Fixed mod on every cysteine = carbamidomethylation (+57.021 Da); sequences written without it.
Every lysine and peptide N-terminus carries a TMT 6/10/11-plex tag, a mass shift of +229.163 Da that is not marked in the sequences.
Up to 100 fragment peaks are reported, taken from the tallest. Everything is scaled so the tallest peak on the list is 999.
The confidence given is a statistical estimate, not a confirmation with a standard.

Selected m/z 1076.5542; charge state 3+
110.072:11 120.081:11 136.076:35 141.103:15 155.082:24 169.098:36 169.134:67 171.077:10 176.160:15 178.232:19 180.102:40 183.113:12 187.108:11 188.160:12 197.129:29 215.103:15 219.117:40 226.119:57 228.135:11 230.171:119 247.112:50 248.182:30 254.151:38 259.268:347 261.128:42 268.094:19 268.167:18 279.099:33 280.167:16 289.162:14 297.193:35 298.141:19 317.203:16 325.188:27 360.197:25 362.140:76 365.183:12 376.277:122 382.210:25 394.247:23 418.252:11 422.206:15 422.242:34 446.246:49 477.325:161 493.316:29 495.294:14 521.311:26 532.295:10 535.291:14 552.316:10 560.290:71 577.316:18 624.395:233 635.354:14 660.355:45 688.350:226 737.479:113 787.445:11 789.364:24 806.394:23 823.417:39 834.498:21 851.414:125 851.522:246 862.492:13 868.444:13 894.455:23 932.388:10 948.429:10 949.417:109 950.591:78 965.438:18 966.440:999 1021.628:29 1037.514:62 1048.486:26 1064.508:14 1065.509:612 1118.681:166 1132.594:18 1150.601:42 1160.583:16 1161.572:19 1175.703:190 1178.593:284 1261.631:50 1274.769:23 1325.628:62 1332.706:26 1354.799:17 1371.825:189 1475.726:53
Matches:
- SENQYDVIM[+15.9949]VDSTEPVGPAVNLFTK: 99%
Calculated monoisotopic mass: 3226.6473 Da | Share of listed intensity explained: 85% | Cleavages seen: 20 of 24 | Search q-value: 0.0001 | Taxon: Bacillus subtilis | Residues the ladder does not order: V10-E14
Explained peaks: 120.081 is imm(F), 136.076 is imm(Y), 141.103 is internal PA-CO, 155.082 is internal GP, 169.098 is internal PA, 169.134 is internal PV-CO, 187.108 is internal DV-CO, 197.129 is internal PV, 215.103 is internal DV, 219.117 is internal M[+15.9949]V-CO, 226.119 is internal GPA, 228.135 is internal NL, 230.171 is cleaved tag, 247.112 is internal M[+15.9949]V, 254.151 is internal PVG, 261.128 is internal IM[+15.9949], 268.167 is internal PAV, 279.099 is internal YD, 317.203 is b1, 325.188 is internal VGPA, 360.197 is internal VIM[+15.9949], 362.140 is internal M[+15.9949]VD, 376.277 is y1, 382.210 is internal PAVN, 418.252 is a2, 422.242 is internal PVGPA, 446.246 is b2, 477.325 is y2, 495.294 is internal PAVNL, 521.311 is internal PVGPAV, 532.295 is a3, 560.290 is b3, 624.395 is y3, 660.355 is a4, 688.350 is b4, 737.479 is y4, 823.417 is a5, 834.498 is y5-NH3, 851.414 is b5, 851.522 is y5, 948.429 is b6-H2O, 949.417 is b6-NH3, 950.591 is y6, 966.440 is b6, 1021.628 is y7, 1037.514 is a7, 1048.486 is b7-NH3, 1065.509 is b7, 1118.681 is y8, 1150.601 is a8, 1160.583 is b8-H2O, 1161.572 is b8-NH3, 1175.703 is y9, 1178.593 is b8, 1261.631 is b9-CH4SO, 1274.769 is y10, 1325.628 is b9, 1354.799 is y11-NH3, 1371.825 is y11, 1475.726 is b11-CH4SO

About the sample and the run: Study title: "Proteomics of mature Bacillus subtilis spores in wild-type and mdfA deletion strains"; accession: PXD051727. This sample is of Bacillus subtilis PY79 origin. Sample conditions: strain: PY79; material: mature spores; extract: high pH reversed-phase peptide fraction; fraction: 3. Proteolytic enzyme: trypsin. Spectra were acquired on Orbitrap Fusion.